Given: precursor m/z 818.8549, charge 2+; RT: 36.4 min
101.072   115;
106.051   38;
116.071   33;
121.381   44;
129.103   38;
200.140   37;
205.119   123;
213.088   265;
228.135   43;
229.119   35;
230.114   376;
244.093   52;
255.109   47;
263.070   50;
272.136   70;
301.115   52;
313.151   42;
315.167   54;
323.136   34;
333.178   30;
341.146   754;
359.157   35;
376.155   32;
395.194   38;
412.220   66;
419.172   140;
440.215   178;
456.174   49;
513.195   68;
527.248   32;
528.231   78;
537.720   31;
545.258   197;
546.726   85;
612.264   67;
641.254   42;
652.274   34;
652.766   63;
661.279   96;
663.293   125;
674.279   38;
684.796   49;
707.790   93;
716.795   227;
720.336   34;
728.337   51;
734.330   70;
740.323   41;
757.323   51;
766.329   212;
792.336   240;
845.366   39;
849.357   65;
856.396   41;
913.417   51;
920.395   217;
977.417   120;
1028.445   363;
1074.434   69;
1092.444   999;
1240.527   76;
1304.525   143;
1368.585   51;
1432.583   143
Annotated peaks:
y1 +S 106.051
y2 +V 205.119
y3 +Q 333.178
y5 +PD 545.258
y9 845.366
b2 +DR 272.136
b3 +M[Oxidation] 419.172
b5 +PF 663.293
b6 +E 792.336
b7 +G 849.357
b8 +A 920.395
b9 +G 977.417
b10 +D 1092.444
b10++ 546.726
b12 +PD 1304.525
b12++ 652.766
b13 +Q 1432.583
b13++ 716.795
b14++ +V 766.329
y3-H2O 315.167
y5-H2O 527.248
y5-NH3 528.231
b2-NH3 255.109
b6-CH4SO 728.337
b8-CH4SO 856.396
b9-CH4SO 913.417
b10-CH4SO 1028.445
b10-H2O 1074.434
b10-H2O++ 537.720
b12-CH4SO 1240.527
b13-CH4SO 1368.585
b13-H2O++ 707.790
b14-H2O++ 757.323
int. QV-CO 200.140
int. DP 213.088
int. QV 228.135
int. DQ 244.093
int. GAGD 301.115
int. PDQ 341.146
int. PDQV 440.215
int. DPDQ 456.174
imm. Q 101.072
Putative peptide: DRM[Oxidation]PFEGAGDPDQVS 99%
Formula: C67H101N19O27S | Monoisotopic mass: 1635.6835 Da | Precursor error: +7.2 ppm | Bonds covered: 11 of 14 | Protein: VIP peptides (Vip, P32648) | Location: 39-53

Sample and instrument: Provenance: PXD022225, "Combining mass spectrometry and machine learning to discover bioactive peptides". Sample: Mus musculus. Peptidome map of seven metabolically active mouse tissues (liver, muscle, ileum, brain, pancreas, epididymal and subcutaneous fat) from four diabetes-research mouse groups: leptin receptor-deficient db/db versus db/+ on C57BL/KS, and C57BL/6J on low-fat versus high-fat diet, with 12 animals per group. The data were used to train a machine learning model that ranks candidate bioactive peptides, some of which were then tested for function. Experimental condition: material: brain; strain: C57BL/KS; genotype: Lepr db/+; health: lean control; time: age 15 weeks. The peptides under study were measured in the absence of a protease digestion step. Fragmentation method: HCD.